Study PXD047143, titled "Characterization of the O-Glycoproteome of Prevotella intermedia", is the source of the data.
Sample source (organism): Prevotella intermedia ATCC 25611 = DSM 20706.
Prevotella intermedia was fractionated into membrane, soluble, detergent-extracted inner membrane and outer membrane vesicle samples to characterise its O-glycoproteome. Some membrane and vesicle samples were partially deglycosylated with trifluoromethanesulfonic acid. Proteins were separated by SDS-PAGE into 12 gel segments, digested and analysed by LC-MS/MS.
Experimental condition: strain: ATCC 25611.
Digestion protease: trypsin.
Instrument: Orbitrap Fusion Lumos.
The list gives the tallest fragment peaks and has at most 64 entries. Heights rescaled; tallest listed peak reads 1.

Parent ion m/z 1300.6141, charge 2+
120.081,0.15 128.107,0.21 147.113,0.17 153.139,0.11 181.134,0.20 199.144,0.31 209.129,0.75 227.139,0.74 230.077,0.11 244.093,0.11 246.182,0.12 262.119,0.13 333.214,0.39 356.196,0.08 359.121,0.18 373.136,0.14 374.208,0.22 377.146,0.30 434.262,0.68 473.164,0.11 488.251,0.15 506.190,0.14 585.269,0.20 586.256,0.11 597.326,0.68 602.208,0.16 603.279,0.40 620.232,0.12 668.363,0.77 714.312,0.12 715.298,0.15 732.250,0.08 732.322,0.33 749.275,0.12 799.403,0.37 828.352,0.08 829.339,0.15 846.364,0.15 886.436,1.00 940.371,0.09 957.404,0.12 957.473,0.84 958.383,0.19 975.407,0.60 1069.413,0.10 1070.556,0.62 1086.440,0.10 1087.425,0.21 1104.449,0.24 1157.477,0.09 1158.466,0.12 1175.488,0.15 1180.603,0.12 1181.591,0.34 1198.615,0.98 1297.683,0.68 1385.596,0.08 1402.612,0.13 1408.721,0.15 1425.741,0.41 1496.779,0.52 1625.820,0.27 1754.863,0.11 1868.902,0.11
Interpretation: unknown